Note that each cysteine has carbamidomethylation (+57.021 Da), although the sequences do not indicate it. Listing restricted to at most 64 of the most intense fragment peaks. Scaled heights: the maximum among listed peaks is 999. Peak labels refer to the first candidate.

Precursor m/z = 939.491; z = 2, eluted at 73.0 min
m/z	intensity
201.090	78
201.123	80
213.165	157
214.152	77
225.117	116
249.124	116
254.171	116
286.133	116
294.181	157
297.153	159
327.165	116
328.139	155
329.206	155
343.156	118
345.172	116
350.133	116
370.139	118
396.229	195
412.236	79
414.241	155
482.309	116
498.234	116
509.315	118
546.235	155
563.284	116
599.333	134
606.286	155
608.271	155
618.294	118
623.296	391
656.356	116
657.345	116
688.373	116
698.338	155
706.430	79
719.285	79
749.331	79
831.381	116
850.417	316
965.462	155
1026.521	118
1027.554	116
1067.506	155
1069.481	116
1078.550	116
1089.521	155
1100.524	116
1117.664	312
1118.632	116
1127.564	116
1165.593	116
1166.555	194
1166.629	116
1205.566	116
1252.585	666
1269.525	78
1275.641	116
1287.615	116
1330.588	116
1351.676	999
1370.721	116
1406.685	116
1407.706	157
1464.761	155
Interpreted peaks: 623.296 (y5); 850.417 (y7 +NI); 965.462 (y8 +D); 1078.550 (y9 +L); 1165.593 (y10 +S); 1252.585 (y11 +S); 1351.676 (y12 +V); 1464.761 (y13 +I); 414.241 (b4); 345.172 (y3-H2O); 606.286 (y5-NH3); 618.294 (y11-NH3++); 396.229 (b4-H2O); 509.315 (b5-H2O)
Peptide: VLNSIVSSLDNIPYGMR
Match confidence: probable
Could also be: -
Modifications: none; Chemical formula: C82H136N22O26S; Calculated mass: 1876.9717 Da; Bonds covered: 8 of 16; Precursor neutral mass: 1876.967 Da; Residues whose order the peaks leave open: V1-S4, N11-I12, P13-R17

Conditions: The sample was prepared from Oncorhynchus mykiss. Sample conditions: material: posterior intestinal mucosa; treatment: mock exposure (sterile tryptic soya broth); time: 3 days post exposure; extract: FASP tryptic digest. The protein sample was treated with trypsin for digestion. MS instrument: TripleTOF 5600.